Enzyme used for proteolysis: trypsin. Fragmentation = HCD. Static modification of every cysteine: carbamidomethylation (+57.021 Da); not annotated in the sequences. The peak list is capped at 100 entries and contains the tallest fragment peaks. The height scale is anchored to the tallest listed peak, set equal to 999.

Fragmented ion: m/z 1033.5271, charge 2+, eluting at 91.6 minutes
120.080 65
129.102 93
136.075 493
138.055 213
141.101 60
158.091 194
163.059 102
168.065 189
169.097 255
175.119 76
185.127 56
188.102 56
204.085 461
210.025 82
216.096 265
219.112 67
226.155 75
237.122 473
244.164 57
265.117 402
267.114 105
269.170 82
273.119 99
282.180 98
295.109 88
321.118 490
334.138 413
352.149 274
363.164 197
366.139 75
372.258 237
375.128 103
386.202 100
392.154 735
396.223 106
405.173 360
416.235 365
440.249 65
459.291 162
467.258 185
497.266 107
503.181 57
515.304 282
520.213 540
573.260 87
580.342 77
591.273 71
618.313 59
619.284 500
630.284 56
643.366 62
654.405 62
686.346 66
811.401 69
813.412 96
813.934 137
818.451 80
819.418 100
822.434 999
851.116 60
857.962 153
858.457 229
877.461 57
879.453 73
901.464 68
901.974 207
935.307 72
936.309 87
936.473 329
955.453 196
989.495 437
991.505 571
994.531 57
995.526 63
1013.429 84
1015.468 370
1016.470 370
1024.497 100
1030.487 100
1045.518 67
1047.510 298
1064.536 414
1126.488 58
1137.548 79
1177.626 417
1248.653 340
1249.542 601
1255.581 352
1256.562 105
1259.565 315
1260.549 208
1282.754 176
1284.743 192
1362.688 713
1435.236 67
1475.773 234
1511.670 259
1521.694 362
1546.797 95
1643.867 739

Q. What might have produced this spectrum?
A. TYSAPAINAIQGGSFESPKK (firm, 99%)

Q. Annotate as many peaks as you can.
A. y7 at 822.434 | y16 at 1643.867 | y13 at 1362.688 | immonium Y at 136.075 | a2 at 237.122 | y11 at 1177.626 | y10 at 1064.536 | b3-H2O at 334.138 | b2 at 265.117 | b4-H2O at 405.173 | y12 at 1248.653 | y9 at 936.473 | y10-NH3 at 1047.510 | b3 at 352.149 | y3 at 372.258 | y14 at 1475.773 | y17 2+ M+1 at 858.457 | int PAINA at 467.258 | y4 at 459.291 | y17 2+ at 857.962 | y16-NH3 2+ at 813.934 | int PAIN at 396.223 | int PAI at 282.180 | y15 at 1546.797 | y1-H2O at 129.102 | b6-H2O at 573.260 | int PAINAI at 580.342 | y8 at 879.453 | b6 at 591.273 | y18 2+ at 901.464 | b7-H2O at 686.346 | immonium F at 120.080

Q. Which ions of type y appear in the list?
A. y3, y4, y7, y8, y9, y10, y11, y12, y13, y14, y15, y16, y17 and y18.